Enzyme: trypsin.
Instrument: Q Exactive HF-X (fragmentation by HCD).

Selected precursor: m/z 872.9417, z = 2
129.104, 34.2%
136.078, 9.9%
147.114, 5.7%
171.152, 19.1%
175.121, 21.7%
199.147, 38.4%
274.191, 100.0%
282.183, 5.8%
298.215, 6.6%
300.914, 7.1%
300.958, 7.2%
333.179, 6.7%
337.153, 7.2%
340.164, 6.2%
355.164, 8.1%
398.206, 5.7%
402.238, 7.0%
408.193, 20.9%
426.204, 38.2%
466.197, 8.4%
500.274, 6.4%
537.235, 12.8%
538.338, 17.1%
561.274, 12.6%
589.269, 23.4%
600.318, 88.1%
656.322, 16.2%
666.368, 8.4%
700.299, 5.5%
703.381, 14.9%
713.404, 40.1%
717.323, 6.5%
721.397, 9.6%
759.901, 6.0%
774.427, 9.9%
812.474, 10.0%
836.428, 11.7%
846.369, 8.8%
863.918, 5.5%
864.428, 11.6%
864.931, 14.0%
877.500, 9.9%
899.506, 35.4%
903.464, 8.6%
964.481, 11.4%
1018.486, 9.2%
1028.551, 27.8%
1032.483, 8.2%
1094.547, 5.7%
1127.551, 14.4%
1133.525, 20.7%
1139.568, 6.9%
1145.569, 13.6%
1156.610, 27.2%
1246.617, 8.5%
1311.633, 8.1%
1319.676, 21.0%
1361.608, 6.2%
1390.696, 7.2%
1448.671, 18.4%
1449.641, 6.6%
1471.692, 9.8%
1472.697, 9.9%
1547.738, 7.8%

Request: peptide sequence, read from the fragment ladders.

The precursor sits at m/z 872.9417 with charge 2+, so the neutral mass is 1743.869 Da.

We read the y series from the C-terminus, starting from water plus a proton (19.018):
y1 175.121: +156.103 = R
y2 274.191: +99.070 = V
y? 600.318: +326.127 = perhaps Y + Y
y? 713.404: +113.086 = L/I
y? 812.474: +99.070 = V
y? 899.506: +87.032 = S
y? 1028.551: +129.045 = E
y? 1156.610: +128.059 = Q
y? 1319.676: +163.066 = Y
From: last y ion; to: whole peptide (MH+); difference: 425.20 = a gap, not read here

b ladder as read from the N-terminus, with a proton (1.007) as the base:
b? 355.164: +354.157 = a gap, not read here
b? 426.204: +71.040 = A
b? 589.269: +163.065 = Y
b? 717.323: +128.054 = Q
b? 846.369: +129.046 = E
b? 1032.483: +186.114 = tentatively S + V, order unknown
b? 1145.569: +113.086 = L/I
b? 1471.692: +326.123 = perhaps Y + Y
Last b ion to whole peptide (MH+, less water): 255.17 = tentatively R + V, order unknown

Result: <354.157>AYQESVL<326.123>VR, incomplete where a mass is shown. I and L are not distinguished.

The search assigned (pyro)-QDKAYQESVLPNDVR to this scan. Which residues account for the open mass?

- (pyro)-QDK: calculated 354.154, observed 354.157
- PND: calculated 326.123, observed 326.123
Its calculated mass is 1743.843 Da, and the precursor gives 1743.869.

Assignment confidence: very high, 99%
Labelled peaks:
- 175.121: y_1 +R
- 274.191: y_2 +V
- 600.318: y_5 +PND
- 713.404: y_6 +L
- 812.474: y_7 +V
- 899.506: y_8 +S
- 1028.551: y_9 +E
- 1156.610: y_10 +Q
- 1319.676: y_11 +Y
- 355.164: b_3 +(pyro)-QDK
- 426.204: b_4 +A
- 589.269: b_5 +Y
- 717.323: b_6 +Q
- 846.369: b_7 +E
- 1032.483: b_9 +SV
- 1145.569: b_10 +L
- 1471.692: b_13 +PND
- 337.153: b_3-18
- 408.193: b_4-18
- 700.299: b_6-17
- 1127.551: b_10-18
- 398.206: a_4
- 561.274: a_5
- 864.428: precursor-17(2+)
- 136.078: Imm-Y
- 864.931: precursor-17(2+) M+1
- 1472.697: b_13 M+1